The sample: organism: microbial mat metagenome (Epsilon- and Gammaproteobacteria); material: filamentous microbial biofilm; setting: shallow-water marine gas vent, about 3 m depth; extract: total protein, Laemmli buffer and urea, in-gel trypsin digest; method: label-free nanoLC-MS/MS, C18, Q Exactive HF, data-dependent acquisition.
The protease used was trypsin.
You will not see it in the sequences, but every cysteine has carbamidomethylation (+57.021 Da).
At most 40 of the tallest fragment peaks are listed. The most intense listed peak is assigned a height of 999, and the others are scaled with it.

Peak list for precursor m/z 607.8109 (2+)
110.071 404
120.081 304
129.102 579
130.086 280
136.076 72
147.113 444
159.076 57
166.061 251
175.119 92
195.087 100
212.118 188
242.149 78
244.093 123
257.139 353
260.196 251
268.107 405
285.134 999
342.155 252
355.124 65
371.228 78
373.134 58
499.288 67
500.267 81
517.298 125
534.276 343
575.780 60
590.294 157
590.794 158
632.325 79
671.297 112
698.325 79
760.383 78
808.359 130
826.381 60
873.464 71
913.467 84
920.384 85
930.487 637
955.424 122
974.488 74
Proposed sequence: FHGIQDQEIK (prob. 55%) / FHGLQDQEIK (prob. 40%)
Observed mass: 1213.607 Da
Ion assignments (first sequence): 285.134 is b2, 930.487 is y8, 129.102 is y1-H2O, 147.113 is y1, 110.071 is immonium H, 257.139 is a2, 534.276 is y9²⁺, 120.081 is immonium F, 130.086 is y1-NH3, 342.155 is b3, 260.196 is y2, 517.298 is y4, 244.093 is int QD, 955.424 is b8, 195.087 is int HG, 913.467 is y8-NH3, 500.267 is y4-NH3, 698.325 is b6, 632.325 is y5, 760.383 is y6, 371.228 is y3-H2O, 242.149 is int IQ, 873.464 is y7, 499.288 is y4-H2O, 355.124 is int DQE-H2O, 826.381 is b7, 373.134 is int DQE